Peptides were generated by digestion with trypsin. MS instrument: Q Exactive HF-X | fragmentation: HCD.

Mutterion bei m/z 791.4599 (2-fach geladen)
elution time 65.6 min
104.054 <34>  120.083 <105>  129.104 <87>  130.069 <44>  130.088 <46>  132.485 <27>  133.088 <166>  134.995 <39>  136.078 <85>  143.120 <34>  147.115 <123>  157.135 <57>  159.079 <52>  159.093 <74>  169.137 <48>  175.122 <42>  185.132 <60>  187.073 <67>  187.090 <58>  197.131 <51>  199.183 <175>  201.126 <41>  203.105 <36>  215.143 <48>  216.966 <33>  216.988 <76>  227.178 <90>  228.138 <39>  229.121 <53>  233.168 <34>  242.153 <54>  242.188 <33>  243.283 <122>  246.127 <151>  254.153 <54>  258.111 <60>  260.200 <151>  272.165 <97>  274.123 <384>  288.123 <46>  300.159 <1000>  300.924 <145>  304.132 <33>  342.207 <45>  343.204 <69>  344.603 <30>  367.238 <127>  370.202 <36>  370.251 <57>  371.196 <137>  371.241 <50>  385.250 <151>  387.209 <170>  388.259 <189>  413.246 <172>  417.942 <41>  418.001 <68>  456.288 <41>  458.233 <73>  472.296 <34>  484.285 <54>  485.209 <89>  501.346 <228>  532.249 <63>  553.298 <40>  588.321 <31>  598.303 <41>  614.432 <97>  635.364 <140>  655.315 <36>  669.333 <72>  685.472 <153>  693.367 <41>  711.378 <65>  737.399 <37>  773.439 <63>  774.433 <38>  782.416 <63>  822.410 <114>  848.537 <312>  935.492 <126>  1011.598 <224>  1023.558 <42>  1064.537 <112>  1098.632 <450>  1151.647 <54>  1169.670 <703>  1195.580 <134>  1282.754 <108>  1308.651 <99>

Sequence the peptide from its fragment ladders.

The 2+ precursor at m/z 791.4599 corresponds to a neutral mass of 1580.905 Da.

y series | from C-terminus | start H2O + H+ (19.018):
y1 147.115: +128.097 = K
y2 260.200: +113.085 = L/I
y3 388.259: +128.059 = Q
y4 501.346: +113.087 = L/I
y5 614.432: +113.086 = L/I
y6 685.472: +71.040 = A
y7 848.537: +163.065 = Y
y8 1011.598: +163.061 = Y
y9 1098.632: +87.034 = S
y10 1169.670: +71.038 = A
y11 1282.754: +113.084 = L/I
Taking the last y ion from MH+ leaves 299.16 = a gap that fits L/I + W (order open)

b ladder from the N-terminus, baseline proton = 1.007:
b 187.073: +186.066 = a gap that fits W, or A + D, or E + G (order open)
b 300.159: +113.086 = L/I
b 413.246: +113.087 = L/I
b 484.285: +71.039 = A

That gives {186.066}LLASYYALLQLK; these steps do not settle the rest. I and L are not distinguished.

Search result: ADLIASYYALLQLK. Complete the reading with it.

186.066 Da is AD, whose residues add up to 186.064.
Whole peptide: calculated 1580.881 Da, measured 1580.905.

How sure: 99%
Marked peaks: 129.104 is y1-H2O, 130.088 is y1-NH3, 136.078 is Y immonium, 147.115 is y1, 157.135 is int(IA-CO), 159.079 is a2, 185.132 is int(IA), 187.073 is b2, 199.183 is int(LI-CO), 201.126 is int(DL-CO), 227.178 is int(LI), 229.121 is int(DL), 242.153 is int(LQ), 242.188 is y2-H2O, 260.200 is y2, 272.165 is a3, 300.159 is b3, 342.207 is int(DLI), 370.251 is y3-H2O, 385.250 is a4, 388.259 is y3, 413.246 is b4, 456.288 is a5, 484.285 is b5, 485.209 is int(ASYY), 501.346 is y4, 553.298 is b6-H2O, 614.432 is y5, 685.472 is y6, 848.537 is y7, 1011.598 is y8, 1098.632 is y9, 1151.647 is y10-H2O, 1169.670 is y10, 1282.754 is y11
Probable second peptide in the scan: SWLMELAEEQFAK/2 at m/z 791.39, with 274.123 is b2, 387.209 is b3, 822.410 is y7, 935.492 is y8, 1064.537 is y9, 1195.580 is y10